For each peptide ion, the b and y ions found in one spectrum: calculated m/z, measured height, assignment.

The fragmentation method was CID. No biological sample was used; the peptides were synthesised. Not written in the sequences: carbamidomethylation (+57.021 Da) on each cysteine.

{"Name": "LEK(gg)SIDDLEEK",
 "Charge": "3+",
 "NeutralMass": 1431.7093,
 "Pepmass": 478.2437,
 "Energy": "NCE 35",
 "msms": [[147.113, 2, "y1"], [203.103, 1, "y3(2+)"], [243.134, 33, "b2"], [259.645, 3, "y4(2+)"], [276.155, 12, "y2"], [286.656, 2, "b4(2+)"], [317.158, 7, "y5(2+)"], [343.198, 27, "b5(2+)"], [374.672, 32, "y6(2+)"], [400.711, 35, "b6(2+)"], [405.198, 26, "y3"], [431.214, 16, "y7(2+)"], [458.225, 18, "b7(2+)"], [485.272, 7, "b3"], [514.767, 6, "b8(2+)"], [518.282, 25, "y4"], [572.304, 13, "b4"], [579.288, 9, "b9(2+)"], [595.799, 100, "y9(2+)"], [633.309, 48, "y5"], [643.809, 6, "b10(2+)"], [660.320, 47, "y10(2+)"], [685.388, 19, "b5"], [748.336, 98, "y6"], [800.415, 5, "b6"], [861.420, 2, "y7"], [915.442, 5, "b7"], [948.452, 1, "y8"]]}

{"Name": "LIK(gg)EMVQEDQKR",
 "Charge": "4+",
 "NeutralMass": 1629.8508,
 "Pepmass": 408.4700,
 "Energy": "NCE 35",
 "msms": [[216.140, 3, "y3(2+)"], [227.175, 9, "b2"], [235.160, 2, "b3(2+)"], [268.472, 1, "y6(3+)"], [273.653, 1, "y4(2+)"], [299.682, 4, "b4(2+)"], [301.495, 4, "y7(3+)"], [338.175, 3, "y5(2+)"], [345.175, 5, "y8(3+)"], [365.202, 5, "b5(2+)"], [402.204, 10, "y6(2+)"], [431.272, 3, "y3"], [451.738, 39, "y7(2+)"], [469.313, 100, "b3"], [506.596, 32, "y11(3+)"], [517.258, 19, "y8(2+)"], [581.780, 4, "y9(2+)"], [598.356, 2, "b4"], [600.800, 3, "b9(2+)"], [702.849, 2, "y10(2+)"], [729.396, 3, "b5"]]}

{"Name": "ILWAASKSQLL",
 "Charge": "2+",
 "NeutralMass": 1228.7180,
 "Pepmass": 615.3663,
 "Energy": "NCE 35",
 "msms": [[227.175, 6, "b2"], [245.186, 7, "y2"], [373.245, 2, "y3"], [413.255, 13, "b3"], [429.248, 5, "b8(2+)"], [460.277, 5, "y4"], [484.292, 43, "b4"], [493.277, 24, "b9(2+)"], [502.282, 49, "y9(2+)"], [549.819, 100, "b10(2+)"], [555.329, 27, "b5"], [558.824, 1, "y10(2+)"], [588.372, 11, "y5"], [642.361, 17, "b6"], [675.404, 33, "y6"], [746.441, 35, "y7"], [770.456, 7, "b7"], [817.478, 29, "y8"], [857.488, 5, "b8"], [985.547, 39, "b9"], [1003.557, 30, "y9"], [1098.631, 8, "b10"]]}

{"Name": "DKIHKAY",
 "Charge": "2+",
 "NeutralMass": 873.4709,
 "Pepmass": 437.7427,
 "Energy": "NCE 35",
 "msms": [[182.081, 19, "y1"], [244.129, 16, "b2"], [247.640, 2, "b4(2+)"], [253.118, 12, "y2"], [311.687, 7, "b5(2+)"], [347.206, 28, "b6(2+)"], [357.213, 19, "b3"], [380.229, 100, "y6(2+)"], [381.213, 20, "y3"], [494.272, 12, "b4"], [518.272, 45, "y4"], [622.367, 16, "b5"], [631.356, 43, "y5"], [693.404, 13, "b6"]]}

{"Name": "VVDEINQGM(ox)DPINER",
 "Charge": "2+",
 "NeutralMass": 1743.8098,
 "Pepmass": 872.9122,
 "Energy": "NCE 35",
 "msms": [[304.162, 6, "y2"], [314.171, 4, "b3"], [418.204, 37, "y3"], [443.214, 11, "b4"], [531.289, 2, "y4"], [538.245, 4, "y9(2+)"], [556.298, 18, "b5"], [595.267, 7, "y10(2+)"], [628.341, 94, "y5"], [651.809, 5, "y11(2+)"], [670.341, 12, "b6"], [716.330, 6, "y12(2+)"], [743.368, 42, "y6"], [773.844, 20, "y13(2+)"], [798.399, 32, "b7"], [823.378, 3, "y14(2+)"], [855.421, 28, "b8"], [890.404, 12, "y7"], [947.425, 100, "y8"], [1002.456, 15, "b9"], [1075.484, 29, "y9"], [1117.483, 40, "b10"], [1189.527, 84, "y10"], [1302.611, 11, "y11"], [1327.620, 24, "b12"], [1431.653, 2, "y12"], [1441.663, 6, "b13"], [1546.680, 3, "y13"], [1570.705, 8, "b14"]]}

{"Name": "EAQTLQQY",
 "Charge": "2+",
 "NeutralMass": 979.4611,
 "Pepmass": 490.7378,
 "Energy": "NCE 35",
 "msms": [[182.081, 100, "y1"], [201.087, 8, "b2"], [310.140, 33, "y2"], [652.330, 21, "y5"], [780.389, 6, "y6"], [799.394, 29, "b7"]]}

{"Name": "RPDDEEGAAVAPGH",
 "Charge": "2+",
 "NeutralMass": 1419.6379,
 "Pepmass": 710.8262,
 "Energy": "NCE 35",
 "msms": [[213.098, 2, "y2"], [254.161, 4, "b2"], [310.151, 40, "y3"], [369.188, 3, "b3"], [381.188, 13, "y4"], [471.202, 1, "b9(2+)"], [480.257, 3, "y5"], [484.215, 7, "b4"], [520.736, 2, "b10(2+)"], [551.294, 3, "y6"], [556.254, 1, "b11(2+)"], [613.258, 2, "b5"], [632.776, 1, "y13(2+)"], [679.352, 4, "y8"], [742.300, 4, "b6"], [870.359, 6, "b8"], [937.437, 5, "y10"], [941.396, 7, "b9"], [1040.464, 31, "b10"], [1052.464, 3, "y11"], [1111.501, 100, "b11"], [1167.491, 4, "y12"], [1265.576, 8, "b13"]]}

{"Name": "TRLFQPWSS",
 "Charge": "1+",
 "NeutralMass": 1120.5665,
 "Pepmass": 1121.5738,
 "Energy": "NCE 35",
 "msms": [[371.240, 6, "b3"], [476.214, 39, "y4"], [518.309, 15, "b4"], [604.273, 9, "y5"], [646.367, 51, "b5"], [743.420, 4, "b6"], [751.341, 2, "y6"], [864.425, 6, "y7"], [929.499, 14, "b7"], [1016.531, 100, "b8"], [1020.526, 21, "y8"]]}